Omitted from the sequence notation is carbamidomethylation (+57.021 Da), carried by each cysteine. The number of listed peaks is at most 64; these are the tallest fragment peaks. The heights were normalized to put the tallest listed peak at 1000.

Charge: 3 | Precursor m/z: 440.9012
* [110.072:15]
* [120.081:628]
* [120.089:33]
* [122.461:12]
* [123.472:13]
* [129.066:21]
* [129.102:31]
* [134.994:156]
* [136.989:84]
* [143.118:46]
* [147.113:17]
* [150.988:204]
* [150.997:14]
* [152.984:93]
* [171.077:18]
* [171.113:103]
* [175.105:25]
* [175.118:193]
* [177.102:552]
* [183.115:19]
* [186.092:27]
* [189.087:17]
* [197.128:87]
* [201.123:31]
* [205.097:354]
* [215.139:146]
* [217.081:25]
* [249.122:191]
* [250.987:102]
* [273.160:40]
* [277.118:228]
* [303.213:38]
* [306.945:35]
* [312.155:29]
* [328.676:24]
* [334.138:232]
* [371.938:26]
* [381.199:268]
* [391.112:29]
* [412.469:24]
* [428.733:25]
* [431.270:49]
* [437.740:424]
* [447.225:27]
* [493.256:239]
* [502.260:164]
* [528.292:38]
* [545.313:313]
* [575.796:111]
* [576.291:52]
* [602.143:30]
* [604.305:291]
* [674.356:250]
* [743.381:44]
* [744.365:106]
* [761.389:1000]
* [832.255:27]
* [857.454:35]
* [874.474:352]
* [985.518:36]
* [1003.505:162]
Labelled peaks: 175.118 y1 +R, 303.213 y2 +K, 431.270 y3 +Q, 545.313 y4 +N, 273.160 y4++, 674.356 y5 +E, 761.389 y6 +S, 381.199 y6++, 874.474 y7 +I, 437.740 y7++, 1003.505 y8 +E, 502.260 y8++, 575.796 y9++ +F, 604.305 y10++ +G, 171.113 b2 +IG, 447.225 b4 +FE, 528.292 y4-NH3, 328.676 y5-H2O++, 743.381 y6-H2O, 744.365 y6-NH3, 857.454 y7-NH3, 428.733 y7-H2O++, 985.518 y8-H2O, 493.256 y8-H2O++, 143.118 a2, 177.102 internal-GF-CO, 189.087 internal-SE-CO, 201.123 internal-IS, 205.097 internal-GF, 217.081 internal-SE, 249.122 internal-FE-CO, 277.118 internal-FE, 334.138 internal-GFE, 120.081 immonium F
Leading candidate: IGFEISENQKR
P(correct): 0.99
Error: -1.2 ppm
Bond coverage: 10 of 10
Taxon: Homo sapiens
Residues the ladder does not order: none

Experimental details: Taxon: Homo sapiens. Protease used: trypsin. Fragmentation was done with HCD.